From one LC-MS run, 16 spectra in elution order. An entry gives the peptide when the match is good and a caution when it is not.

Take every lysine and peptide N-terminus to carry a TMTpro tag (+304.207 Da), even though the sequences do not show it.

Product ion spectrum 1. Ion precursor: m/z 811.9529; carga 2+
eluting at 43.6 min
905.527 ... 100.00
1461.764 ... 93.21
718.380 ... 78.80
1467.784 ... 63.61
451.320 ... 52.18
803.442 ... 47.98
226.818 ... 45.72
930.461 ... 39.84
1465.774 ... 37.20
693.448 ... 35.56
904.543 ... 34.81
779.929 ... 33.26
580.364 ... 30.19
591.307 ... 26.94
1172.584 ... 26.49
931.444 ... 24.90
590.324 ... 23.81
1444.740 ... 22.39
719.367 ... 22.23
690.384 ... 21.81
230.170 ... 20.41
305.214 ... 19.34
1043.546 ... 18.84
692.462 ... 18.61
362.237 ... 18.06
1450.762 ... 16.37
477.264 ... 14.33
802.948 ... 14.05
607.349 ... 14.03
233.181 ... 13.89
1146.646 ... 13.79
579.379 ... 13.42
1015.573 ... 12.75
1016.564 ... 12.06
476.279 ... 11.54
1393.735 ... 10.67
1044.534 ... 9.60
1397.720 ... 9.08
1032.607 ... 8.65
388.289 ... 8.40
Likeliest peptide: GNNQPDIQ(+0.98)K
Confidence in the match: moderate
Also possible: GN(+0.98)NQPDIQK (very weak)
The site of the modification is ambiguous.
Fragment annotation for the first candidate: 305.214 (cleaved tag), 362.237 (b(1)), 451.320 (y(1)), 476.279 (b(2)), 580.364 (y(2)), 590.324 (b(3)), 690.384 (a(4)), 693.448 (y(3)), 718.380 (b(4)), 802.948 (precursor-18(2+)), 803.442 (precursor-17(2+)), 905.527 (y(5)), 930.461 (b(6)), 1015.573 (y(6)-18), 1016.564 (y(6)-17), 1043.546 (b(7)), 1172.584 (b(8))

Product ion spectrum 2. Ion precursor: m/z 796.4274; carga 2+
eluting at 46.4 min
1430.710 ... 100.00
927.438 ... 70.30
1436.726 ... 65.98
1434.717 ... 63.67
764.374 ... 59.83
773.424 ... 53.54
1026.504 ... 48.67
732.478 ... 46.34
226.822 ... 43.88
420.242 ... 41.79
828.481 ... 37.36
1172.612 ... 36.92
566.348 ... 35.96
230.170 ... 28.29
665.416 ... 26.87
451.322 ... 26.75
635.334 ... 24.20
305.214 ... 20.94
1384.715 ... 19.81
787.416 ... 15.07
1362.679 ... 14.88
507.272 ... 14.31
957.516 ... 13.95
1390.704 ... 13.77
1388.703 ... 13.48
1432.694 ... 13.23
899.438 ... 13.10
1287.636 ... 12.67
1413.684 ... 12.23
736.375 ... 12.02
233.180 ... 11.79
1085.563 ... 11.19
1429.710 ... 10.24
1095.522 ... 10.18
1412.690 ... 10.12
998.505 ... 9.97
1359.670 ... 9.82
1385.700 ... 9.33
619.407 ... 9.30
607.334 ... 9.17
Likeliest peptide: DSQEYVS(+27.99)K
Confidence in the match: strong
Fragment annotation: 305.214 (cleaved tag), 420.242 (b(1)), 451.322 (y(1)), 507.272 (b(2)), 566.348 (y(2)), 607.334 (a(3)), 635.334 (b(3)), 665.416 (y(3)), 736.375 (a(4)), 764.374 (b(4)), 787.416 (precursor-18(2+)), 828.481 (y(4)), 899.438 (a(5)), 927.438 (b(5)), 957.516 (y(5)), 998.505 (a(6)), 1026.504 (b(6)), 1085.563 (y(6)), 1172.612 (y(7))

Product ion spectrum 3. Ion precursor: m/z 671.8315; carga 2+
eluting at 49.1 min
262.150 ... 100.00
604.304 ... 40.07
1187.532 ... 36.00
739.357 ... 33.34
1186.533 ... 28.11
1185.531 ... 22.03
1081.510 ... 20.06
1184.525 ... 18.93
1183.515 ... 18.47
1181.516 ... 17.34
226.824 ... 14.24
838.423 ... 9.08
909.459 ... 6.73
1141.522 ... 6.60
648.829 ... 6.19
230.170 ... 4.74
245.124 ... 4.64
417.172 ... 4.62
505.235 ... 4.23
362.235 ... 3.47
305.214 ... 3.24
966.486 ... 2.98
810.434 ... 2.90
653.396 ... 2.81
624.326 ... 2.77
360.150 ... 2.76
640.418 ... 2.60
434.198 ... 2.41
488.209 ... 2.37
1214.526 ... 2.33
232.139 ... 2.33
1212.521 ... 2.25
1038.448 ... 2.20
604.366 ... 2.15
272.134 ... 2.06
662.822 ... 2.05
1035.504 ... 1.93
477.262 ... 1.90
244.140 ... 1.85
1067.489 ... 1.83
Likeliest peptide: GS(+27.99)FDVAGDSR
Confidence in the match: strong
Protein match: Uncharacterized protein (Bd2005, Q6MLK3); Location: 229-238
Fragment annotation: 244.140 (y(2)-18), 245.124 (y(2)-17), 262.150 (y(2)), 305.214 (cleaved tag), 360.150 (y(3)-17), 362.235 (b(1)), 417.172 (y(4)-17), 434.198 (y(4)), 477.262 (b(2)), 488.209 (y(5)-17), 505.235 (y(5)), 604.304 (y(6)), 624.326 (b(3)), 662.822 (precursor-18(2+)), 739.357 (b(4)), 810.434 (a(5)), 838.423 (b(5)), 909.459 (b(6)), 966.486 (b(7)), 1081.510 (b(8))

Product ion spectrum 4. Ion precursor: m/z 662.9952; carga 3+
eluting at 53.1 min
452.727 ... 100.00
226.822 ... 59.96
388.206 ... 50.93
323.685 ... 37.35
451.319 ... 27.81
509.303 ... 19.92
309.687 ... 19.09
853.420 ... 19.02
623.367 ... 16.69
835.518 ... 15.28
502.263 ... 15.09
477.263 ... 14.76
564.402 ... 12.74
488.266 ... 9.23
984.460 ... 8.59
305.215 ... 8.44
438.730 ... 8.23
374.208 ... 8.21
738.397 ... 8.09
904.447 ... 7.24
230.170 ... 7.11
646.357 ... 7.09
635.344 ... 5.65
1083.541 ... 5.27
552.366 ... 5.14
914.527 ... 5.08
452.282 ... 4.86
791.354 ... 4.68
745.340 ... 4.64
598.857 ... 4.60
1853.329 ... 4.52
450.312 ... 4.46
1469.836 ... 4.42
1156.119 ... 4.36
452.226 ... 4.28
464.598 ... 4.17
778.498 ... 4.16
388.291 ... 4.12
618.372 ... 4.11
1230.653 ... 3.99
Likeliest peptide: FGHEEVMDDGS(+27.99)K
Confidence in the match: strong
Protein match: Cytochrome c oxidase subunit 2 (ctaC, Q6MR15); Location: 256-267
Fragment annotation: 305.215 (cleaved tag), 323.685 (b(3)(2+)), 388.206 (b(4)(2+)), 451.319 (y(1)), 452.282 (b(1)), 452.727 (b(5)(2+)), 502.263 (b(6)(2+)), 509.303 (b(2)), 618.372 (a(3)), 623.367 (y(3)), 646.357 (b(3)), 738.397 (y(4)), 853.420 (y(5)), 904.447 (b(5)), 984.460 (y(6))

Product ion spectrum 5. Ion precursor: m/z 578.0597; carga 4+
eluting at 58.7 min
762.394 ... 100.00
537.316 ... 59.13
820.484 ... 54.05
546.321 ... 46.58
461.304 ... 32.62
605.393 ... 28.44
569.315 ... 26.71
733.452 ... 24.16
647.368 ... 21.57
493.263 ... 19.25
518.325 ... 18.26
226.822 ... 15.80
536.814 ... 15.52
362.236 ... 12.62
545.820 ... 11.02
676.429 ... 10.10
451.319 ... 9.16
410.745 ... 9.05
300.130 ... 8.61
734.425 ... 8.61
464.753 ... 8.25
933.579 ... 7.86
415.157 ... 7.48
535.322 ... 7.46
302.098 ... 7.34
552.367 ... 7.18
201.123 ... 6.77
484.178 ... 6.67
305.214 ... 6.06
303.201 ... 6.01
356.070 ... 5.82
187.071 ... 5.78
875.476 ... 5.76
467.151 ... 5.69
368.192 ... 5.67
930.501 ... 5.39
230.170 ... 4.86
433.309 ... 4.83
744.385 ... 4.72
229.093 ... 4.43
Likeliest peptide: GVGEDISDGGNAISGAAT(-18.01)K
Confidence in the match: moderate
Fragment annotation: 187.071 (internal-GE), 201.123 (internal-IS), 229.093 (internal-GGN), 300.130 (internal-GGNA), 302.098 (internal-GED), 303.201 (y(3)(2+)), 305.214 (cleaved tag), 362.236 (b(1)), 410.745 (y(6)(2+)), 433.309 (a(2)), 451.319 (y(1)), 461.304 (b(2)), 518.325 (b(3)), 605.393 (y(3)), 647.368 (b(4)), 676.429 (y(4)), 733.452 (y(5)), 744.385 (b(5)-18), 762.394 (b(5)), 820.484 (y(6)), 875.476 (b(6))

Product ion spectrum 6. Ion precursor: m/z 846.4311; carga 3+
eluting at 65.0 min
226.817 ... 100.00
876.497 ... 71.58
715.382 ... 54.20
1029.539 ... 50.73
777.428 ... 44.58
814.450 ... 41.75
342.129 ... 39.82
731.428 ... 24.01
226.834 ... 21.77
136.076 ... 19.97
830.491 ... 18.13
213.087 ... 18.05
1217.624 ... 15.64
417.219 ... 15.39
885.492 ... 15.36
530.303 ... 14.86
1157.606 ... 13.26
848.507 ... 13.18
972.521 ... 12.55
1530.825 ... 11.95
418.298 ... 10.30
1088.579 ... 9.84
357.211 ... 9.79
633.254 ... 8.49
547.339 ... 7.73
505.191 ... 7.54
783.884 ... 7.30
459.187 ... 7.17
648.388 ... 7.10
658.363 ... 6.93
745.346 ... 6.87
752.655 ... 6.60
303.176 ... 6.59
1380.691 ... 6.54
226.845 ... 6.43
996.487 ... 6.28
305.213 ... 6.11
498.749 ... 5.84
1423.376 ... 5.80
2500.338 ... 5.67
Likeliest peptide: LETT(+27.99)VPDEYQGSAVGQINQR
Confidence in the match: moderate
Fragment annotation: 136.076 (immonium Y), 213.087 (internal-PD), 303.176 (y(2)), 305.213 (cleaved tag), 342.129 (internal-PDE), 417.219 (y(3)), 418.298 (b(1)), 505.191 (internal-PDEY), 530.303 (y(4)), 547.339 (b(2)), 633.254 (internal-PDEYQ), 648.388 (b(3)), 658.363 (y(5)), 715.382 (y(6)), 777.428 (b(4)), 814.450 (y(7)), 848.507 (a(5)), 876.497 (b(5)), 885.492 (y(8)), 972.521 (y(9)), 1029.539 (y(10)), 1088.579 (b(7)), 1157.606 (y(11)), 1217.624 (b(8)), 1380.691 (b(9))

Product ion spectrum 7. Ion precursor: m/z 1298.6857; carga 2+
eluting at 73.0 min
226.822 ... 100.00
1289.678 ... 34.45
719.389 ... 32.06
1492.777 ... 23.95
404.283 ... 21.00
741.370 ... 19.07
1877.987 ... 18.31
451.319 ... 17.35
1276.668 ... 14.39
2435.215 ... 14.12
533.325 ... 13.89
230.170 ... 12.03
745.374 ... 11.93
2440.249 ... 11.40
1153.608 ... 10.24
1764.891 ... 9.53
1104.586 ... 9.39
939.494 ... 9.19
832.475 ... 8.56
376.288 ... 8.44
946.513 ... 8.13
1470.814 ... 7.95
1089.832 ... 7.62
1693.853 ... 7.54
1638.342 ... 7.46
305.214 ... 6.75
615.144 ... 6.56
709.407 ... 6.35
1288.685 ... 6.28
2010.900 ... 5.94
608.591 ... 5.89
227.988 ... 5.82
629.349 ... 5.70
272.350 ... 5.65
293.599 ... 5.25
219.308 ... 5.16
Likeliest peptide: VEADLNGTPIEVETTSYK with a sodium ion in place of a proton (+21.982 Da); the site is not settled
Confidence in the match: strong
Protein match: Major outer membrane protein (Bd0427, Q6MQN4); Location: 216-233
Fragment annotation: 305.214 (cleaved tag), 376.288 (a(1)), 404.283 (b(1)), 451.319 (y(1)), 533.325 (b(2)), 719.389 (b(4)), 832.475 (b(5)), 939.494 (y(14)(2+)), 946.513 (b(6)), 1104.586 (b(8)), 1153.608 (y(7)), 1289.678 (precursor-18(2+)), 1492.777 (y(10)), 1693.853 (b(13)), 1764.891 (y(13)), 1877.987 (y(14))

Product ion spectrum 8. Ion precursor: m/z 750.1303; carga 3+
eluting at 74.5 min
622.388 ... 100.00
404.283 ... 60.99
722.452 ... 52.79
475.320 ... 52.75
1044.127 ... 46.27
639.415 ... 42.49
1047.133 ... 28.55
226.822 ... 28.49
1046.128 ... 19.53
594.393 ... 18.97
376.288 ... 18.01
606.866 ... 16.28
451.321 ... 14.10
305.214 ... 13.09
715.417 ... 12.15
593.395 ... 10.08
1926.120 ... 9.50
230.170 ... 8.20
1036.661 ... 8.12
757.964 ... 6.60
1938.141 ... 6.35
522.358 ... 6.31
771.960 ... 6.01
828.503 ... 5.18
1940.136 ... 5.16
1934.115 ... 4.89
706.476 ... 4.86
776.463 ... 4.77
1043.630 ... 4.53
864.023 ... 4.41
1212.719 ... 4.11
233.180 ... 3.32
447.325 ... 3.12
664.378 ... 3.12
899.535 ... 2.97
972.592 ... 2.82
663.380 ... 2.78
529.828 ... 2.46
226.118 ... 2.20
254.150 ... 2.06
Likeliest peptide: no peptide assigned

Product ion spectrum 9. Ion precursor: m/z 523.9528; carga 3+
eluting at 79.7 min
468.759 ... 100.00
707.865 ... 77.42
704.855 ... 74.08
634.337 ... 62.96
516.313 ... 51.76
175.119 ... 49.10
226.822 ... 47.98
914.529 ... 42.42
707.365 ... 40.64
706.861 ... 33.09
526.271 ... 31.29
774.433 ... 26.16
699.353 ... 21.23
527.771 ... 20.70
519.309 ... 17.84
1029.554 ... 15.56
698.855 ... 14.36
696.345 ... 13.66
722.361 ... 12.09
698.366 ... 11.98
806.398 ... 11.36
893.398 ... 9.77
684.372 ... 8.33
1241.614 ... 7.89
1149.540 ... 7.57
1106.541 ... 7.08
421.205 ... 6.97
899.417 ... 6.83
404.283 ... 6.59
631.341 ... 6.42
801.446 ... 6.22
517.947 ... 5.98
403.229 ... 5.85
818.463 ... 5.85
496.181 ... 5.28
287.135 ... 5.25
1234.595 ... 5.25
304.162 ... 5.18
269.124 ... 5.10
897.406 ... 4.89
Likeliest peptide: VDDLAVDLVER + a sodium ion in place of a proton (+21.982 Da) (site open)
Confidence in the match: strong
Fragment annotation: 175.119 (y(1)), 287.135 (y(2)-17), 304.162 (y(2)), 403.229 (y(3)), 404.283 (b(1)), 421.205 (internal-LAVD(+21.98)), 468.759 (y(8)(2+)), 516.313 (y(4)), 517.947 (precursor-18(3+)), 519.309 (b(2)), 526.271 (y(9)(2+)), 634.337 (b(3)), 806.398 (y(7)-17), 818.463 (b(5)), 1149.540 (y(10)-17)

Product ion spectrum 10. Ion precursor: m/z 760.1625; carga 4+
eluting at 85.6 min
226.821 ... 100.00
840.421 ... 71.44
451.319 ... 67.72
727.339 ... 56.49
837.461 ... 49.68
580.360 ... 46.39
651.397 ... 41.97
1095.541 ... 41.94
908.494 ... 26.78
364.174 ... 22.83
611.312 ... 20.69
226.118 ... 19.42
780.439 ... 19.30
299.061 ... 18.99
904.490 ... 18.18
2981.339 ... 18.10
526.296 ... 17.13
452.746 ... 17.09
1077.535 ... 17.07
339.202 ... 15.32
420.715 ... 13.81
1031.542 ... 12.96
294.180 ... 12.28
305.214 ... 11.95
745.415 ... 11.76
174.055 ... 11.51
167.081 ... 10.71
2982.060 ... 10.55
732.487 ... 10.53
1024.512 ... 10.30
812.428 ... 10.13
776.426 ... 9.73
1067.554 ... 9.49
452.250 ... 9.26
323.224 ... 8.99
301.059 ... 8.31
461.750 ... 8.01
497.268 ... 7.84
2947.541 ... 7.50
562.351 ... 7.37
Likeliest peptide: M(+15.99)GW(+31.99)LPSAPQLGTNPLTIAGEAEK
Confidence in the match: strong
Fragment annotation: 226.118 (internal-PQ), 305.214 (cleaved tag), 339.202 (internal-PQL), 451.319 (y(1)), 452.250 (b(1)), 497.268 (internal-PQLGT), 562.351 (y(2)-18), 580.360 (y(2)), 611.312 (internal-PQLGTN), 651.397 (y(3)), 727.339 (b(3)), 776.426 (b(4)-64), 780.439 (y(4)), 812.428 (a(4)), 837.461 (y(5)), 840.421 (b(4)), 908.494 (y(6)), 1024.512 (b(6)), 1031.542 (b(7)-64), 1067.554 (a(7)), 1077.535 (b(7)-18), 1095.541 (b(7))

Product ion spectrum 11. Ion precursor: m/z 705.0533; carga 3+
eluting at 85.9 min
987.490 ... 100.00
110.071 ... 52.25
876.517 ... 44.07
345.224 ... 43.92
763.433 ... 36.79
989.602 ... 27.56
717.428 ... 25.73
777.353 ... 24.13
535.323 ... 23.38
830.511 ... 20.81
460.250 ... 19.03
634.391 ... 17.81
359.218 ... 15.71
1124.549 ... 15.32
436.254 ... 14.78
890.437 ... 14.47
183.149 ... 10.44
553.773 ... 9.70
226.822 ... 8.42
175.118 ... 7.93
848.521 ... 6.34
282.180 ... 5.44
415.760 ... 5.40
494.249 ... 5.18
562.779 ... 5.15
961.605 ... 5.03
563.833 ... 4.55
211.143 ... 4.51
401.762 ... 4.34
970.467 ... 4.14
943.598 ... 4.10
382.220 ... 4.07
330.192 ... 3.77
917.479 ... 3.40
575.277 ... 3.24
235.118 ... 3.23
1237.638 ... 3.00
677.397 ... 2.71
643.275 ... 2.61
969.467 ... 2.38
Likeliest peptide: MVVT(+27.99)LIHPIAMDDGLR
Confidence in the match: strong
Fragment annotation: 110.071 (immonium H), 175.118 (y(1)), 183.149 (internal-PI-28), 211.143 (internal-PI), 235.118 (internal-HP), 282.180 (internal-PIA), 345.224 (y(3)), 436.254 (b(1)), 460.250 (y(4)), 494.249 (y(9)(2+)), 535.323 (b(2)), 553.773 (y(10)-18(2+)), 562.779 (y(10)(2+)), 563.833 (b(7)(2+)), 575.277 (y(5)), 634.391 (b(3)), 643.275 (internal-PIAMDD), 763.433 (b(4)), 777.353 (y(7)), 848.521 (a(5)), 876.517 (b(5)), 890.437 (y(8)), 961.605 (a(6)), 970.467 (y(9)-17), 987.490 (y(9)), 989.602 (b(6)), 1124.549 (y(10)), 1237.638 (y(11))

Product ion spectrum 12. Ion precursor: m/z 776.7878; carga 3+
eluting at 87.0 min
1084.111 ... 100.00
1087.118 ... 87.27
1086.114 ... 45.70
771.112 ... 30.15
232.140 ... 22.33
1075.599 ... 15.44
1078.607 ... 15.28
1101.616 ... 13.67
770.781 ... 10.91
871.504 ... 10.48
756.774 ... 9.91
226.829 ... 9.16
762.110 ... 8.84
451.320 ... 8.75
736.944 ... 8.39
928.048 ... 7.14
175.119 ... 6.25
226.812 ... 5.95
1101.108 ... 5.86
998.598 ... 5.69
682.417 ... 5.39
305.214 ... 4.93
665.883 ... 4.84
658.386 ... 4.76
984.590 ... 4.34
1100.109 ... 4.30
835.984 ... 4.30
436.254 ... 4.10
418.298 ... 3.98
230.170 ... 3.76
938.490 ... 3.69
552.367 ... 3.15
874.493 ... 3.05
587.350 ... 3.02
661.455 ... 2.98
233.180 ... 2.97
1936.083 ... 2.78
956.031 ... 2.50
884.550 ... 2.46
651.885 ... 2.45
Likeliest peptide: LKGNTGENLLALLEGR, carrying a sodium ion in place of a proton (+21.982 Da) at an undetermined site
Confidence in the match: strong
Fragment annotation: 175.119 (y(1)), 232.140 (y(2)), 305.214 (cleaved tag), 418.298 (b(1)), 587.350 (y(5)), 658.386 (y(6)), 665.883 (b(7)(2+)), 770.781 (precursor-18(3+)), 771.112 (precursor-17(3+)), 835.984 (b(10)(2+)), 871.504 (b(11)(2+)), 884.550 (y(8)), 928.048 (b(12)(2+)), 956.031 (y(15)(2+)), 984.590 (b(13)(2+)), 998.598 (y(9))

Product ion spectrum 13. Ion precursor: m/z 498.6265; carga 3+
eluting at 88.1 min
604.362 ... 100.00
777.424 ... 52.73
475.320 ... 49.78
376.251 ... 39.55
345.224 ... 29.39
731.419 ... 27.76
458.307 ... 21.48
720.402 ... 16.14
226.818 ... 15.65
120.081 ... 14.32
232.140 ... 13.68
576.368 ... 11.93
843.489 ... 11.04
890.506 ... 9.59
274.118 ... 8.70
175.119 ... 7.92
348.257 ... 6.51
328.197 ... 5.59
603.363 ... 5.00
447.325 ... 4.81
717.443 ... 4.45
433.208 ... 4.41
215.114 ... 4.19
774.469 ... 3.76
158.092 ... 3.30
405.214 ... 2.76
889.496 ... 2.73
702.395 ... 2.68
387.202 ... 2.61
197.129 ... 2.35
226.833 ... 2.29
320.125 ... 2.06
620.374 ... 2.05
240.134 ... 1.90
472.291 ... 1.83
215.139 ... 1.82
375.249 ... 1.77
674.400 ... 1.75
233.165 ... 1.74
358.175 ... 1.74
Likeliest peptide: AVEIGS(+27.99)FLLGR
Confidence in the match: strong
Fragment annotation: 120.081 (immonium F), 158.092 (y(1)-17), 175.119 (y(1)), 215.114 (y(2)-17), 232.140 (y(2)), 320.125 (internal-GS(+27.99)F), 328.197 (y(3)-17), 345.224 (y(3)), 348.257 (a(1)), 376.251 (b(1)), 433.208 (internal-IGS(+27.99)F), 447.325 (a(2)), 458.307 (y(4)), 475.320 (b(2)), 576.368 (a(3)), 604.362 (b(3)), 702.395 (y(6)-18), 717.443 (b(4)), 720.402 (y(6)), 774.469 (b(5)), 777.424 (y(7)), 889.496 (b(6)), 890.506 (y(8))

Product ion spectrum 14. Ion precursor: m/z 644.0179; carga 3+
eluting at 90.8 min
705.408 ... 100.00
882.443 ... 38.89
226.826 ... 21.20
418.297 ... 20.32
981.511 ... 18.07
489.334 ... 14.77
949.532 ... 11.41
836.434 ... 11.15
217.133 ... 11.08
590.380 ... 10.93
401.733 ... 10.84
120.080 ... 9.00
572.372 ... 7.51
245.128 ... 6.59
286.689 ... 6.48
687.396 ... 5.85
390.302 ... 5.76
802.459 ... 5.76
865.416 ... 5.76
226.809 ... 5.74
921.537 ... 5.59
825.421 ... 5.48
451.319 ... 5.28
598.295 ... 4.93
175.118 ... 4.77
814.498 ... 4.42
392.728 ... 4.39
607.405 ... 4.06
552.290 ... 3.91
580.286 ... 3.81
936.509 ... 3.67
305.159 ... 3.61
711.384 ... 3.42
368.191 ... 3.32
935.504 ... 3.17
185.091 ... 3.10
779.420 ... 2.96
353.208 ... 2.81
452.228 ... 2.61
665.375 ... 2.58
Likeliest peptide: IATDPFVGNLT(+27.99)FFR
Confidence in the match: strong
Fragment annotation: 120.080 (immonium F), 175.118 (y(1)), 217.133 (internal-PF-28), 245.128 (internal-PF), 305.159 (y(2)-17), 390.302 (a(1)), 418.297 (b(1)), 452.228 (y(3)-17), 489.334 (b(2)), 572.372 (b(3)-18), 580.286 (y(4)-18), 590.380 (b(3)), 598.295 (y(4)), 687.396 (b(4)-18), 705.408 (b(4)), 711.384 (y(5)), 802.459 (b(5)), 825.421 (y(6)), 865.416 (y(7)-17), 882.443 (y(7)), 921.537 (a(6)), 949.532 (b(6)), 981.511 (y(8))

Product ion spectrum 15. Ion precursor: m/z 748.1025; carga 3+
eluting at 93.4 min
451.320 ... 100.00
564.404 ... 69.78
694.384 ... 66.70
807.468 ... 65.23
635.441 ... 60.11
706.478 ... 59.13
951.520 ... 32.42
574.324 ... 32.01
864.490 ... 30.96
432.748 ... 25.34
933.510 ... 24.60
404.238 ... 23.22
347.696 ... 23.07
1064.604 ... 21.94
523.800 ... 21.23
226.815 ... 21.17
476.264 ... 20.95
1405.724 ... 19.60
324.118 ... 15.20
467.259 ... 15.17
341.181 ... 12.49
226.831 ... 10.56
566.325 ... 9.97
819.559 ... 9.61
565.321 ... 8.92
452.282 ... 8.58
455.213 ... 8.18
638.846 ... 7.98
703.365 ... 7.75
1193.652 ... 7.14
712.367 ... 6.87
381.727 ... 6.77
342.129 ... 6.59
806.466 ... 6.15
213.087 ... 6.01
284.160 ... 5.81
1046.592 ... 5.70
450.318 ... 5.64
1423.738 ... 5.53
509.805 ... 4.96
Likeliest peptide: FNQIGSLT(+27.99)ETLAAIK
Confidence in the match: moderate
Also possible: FNQIGSLTET(+27.99)LAAIK (very weak)
The site of the modification is ambiguous.
Fragment annotation for the first candidate: 451.320 (y(1)), 452.282 (b(1)), 564.404 (y(2)), 566.325 (b(2)), 635.441 (y(3)), 694.384 (b(3)), 706.478 (y(4)), 807.468 (b(4)), 819.559 (y(5)), 864.490 (b(5)), 933.510 (b(6)-18), 951.520 (b(6)), 1046.592 (b(7)-18), 1064.604 (b(7)), 1193.652 (b(8)), 1405.724 (b(10)-18), 1423.738 (b(10))

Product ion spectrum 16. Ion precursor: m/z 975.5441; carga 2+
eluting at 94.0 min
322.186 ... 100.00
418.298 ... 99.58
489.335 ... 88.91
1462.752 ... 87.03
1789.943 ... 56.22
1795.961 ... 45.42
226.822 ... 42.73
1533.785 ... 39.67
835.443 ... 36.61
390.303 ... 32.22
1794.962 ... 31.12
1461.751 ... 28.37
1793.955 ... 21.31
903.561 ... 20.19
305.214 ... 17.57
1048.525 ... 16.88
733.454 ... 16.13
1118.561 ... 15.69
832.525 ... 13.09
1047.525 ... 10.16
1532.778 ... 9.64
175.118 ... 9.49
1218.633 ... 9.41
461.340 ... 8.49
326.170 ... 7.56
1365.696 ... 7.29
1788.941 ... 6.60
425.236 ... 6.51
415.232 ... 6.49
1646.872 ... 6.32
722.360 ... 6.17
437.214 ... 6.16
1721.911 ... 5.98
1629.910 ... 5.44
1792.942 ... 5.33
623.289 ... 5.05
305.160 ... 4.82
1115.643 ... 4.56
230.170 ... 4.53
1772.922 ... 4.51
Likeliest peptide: LAPFVAPDIVWDFR
Confidence in the match: very strong
Fragment annotation: 175.118 (y(1)), 305.160 (y(2)-17), 305.214 (cleaved tag), 322.186 (y(2)), 326.170 (internal-PDI), 390.303 (a(1)), 415.232 (internal-APFV), 418.298 (b(1)), 425.236 (internal-PDIV), 437.214 (y(3)), 461.340 (a(2)), 489.335 (b(2)), 623.289 (y(4)), 722.360 (y(5)), 733.454 (b(4)), 832.525 (b(5)), 835.443 (y(6)), 903.561 (b(6)), 1047.525 (y(8)), 1115.643 (b(8)), 1118.561 (y(9)), 1461.751 (y(12)), 1532.778 (y(13))

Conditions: Digested with trypsin. Data were collected on Orbitrap Fusion Lumos.